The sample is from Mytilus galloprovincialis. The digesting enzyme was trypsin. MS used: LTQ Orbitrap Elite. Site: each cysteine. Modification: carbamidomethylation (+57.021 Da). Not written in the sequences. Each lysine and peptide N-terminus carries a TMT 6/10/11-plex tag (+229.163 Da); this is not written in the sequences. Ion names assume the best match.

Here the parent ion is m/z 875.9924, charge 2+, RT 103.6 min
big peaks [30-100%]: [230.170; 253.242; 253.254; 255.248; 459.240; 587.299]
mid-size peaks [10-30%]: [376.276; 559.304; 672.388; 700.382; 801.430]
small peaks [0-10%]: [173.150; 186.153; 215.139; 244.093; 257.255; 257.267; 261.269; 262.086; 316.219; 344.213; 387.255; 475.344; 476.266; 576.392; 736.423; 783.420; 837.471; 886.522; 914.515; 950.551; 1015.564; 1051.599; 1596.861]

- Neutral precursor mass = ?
  The m/z less the proton mass (1.00728), all multiplied by 2, is 1749.970 Da.

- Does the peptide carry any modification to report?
  Modifications to report: none.

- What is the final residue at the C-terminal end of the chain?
  K, lysine.

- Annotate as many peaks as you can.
  y1 +K 376.276 | y2 +V 475.344 | y3 +T 576.392 | y4 +C 736.423 | y5 +T 837.471 | y6 +L 950.551 | y7 +T 1051.599 | b1 +N 344.213 | b2 +D 459.240 | b3 +Q 587.299 | b4 +I 700.382 | b5 +T 801.430 | b6 +L 914.515 | b7 +T 1015.564 | b5-H2O 783.420 | a1 316.219 | a3 559.304 | a4 672.388 | a6 886.522 | tag ion 230.170

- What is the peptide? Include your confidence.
  NDQITLTCTVK
Posterior probability: 0.99
Alternative assignments: n/a